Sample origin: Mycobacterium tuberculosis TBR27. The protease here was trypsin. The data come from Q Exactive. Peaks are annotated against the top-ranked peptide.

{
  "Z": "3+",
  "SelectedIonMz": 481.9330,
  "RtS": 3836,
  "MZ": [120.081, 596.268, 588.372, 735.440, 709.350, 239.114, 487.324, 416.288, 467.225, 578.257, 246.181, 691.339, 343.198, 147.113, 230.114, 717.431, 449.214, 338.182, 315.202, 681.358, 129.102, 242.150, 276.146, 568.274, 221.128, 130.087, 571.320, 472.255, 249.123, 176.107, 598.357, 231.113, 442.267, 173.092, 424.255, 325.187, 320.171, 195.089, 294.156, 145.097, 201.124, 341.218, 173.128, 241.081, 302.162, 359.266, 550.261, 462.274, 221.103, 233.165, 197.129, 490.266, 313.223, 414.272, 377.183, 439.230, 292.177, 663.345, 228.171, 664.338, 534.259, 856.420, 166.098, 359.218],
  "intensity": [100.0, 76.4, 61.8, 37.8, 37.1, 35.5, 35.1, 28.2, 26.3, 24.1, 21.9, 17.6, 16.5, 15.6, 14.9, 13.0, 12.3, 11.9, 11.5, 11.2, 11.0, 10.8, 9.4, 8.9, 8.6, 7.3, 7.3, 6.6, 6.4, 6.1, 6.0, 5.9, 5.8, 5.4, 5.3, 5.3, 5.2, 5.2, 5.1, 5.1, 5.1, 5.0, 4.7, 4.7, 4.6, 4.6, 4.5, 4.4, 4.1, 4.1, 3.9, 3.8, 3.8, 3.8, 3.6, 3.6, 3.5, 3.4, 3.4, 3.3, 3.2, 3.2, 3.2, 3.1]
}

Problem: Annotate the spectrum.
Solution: imm(F) at 120.08, y1-H2O at 129.10, y1-NH3 at 130.09, internal-TA-CO at 145.10, y1 at 147.11, internal-TA at 173.09, internal-TV-CO at 173.13, internal-TV at 201.12, b2-H2O at 221.10, internal-FT-CO at 221.13, y2-H2O at 228.17, internal-TAG at 230.11, internal-FT-H2O at 231.11, b2 at 239.11, internal-AGL at 242.15, y2 at 246.18, internal-FT at 249.12, b3-H2O at 320.17, b3 at 338.18, internal-AGLV at 341.22, internal-TAGL at 343.20, y7-H2O++ at 359.22, y3 at 359.27, internal-FTAG at 377.18, y4 at 416.29, a4 at 439.23, b4-H2O at 449.21, b4 at 467.23, y5 at 487.32, b10-H2O++ at 534.26, a5 at 568.27, b5-H2O at 578.26, y6 at 588.37, b5 at 596.27, a6 at 681.36, b6-H2O at 691.34, b6 at 709.35, y7-H2O at 717.43, y7 at 735.44, b7 at 856.42

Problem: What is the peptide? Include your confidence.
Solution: HTVEELFTAGLVK 99%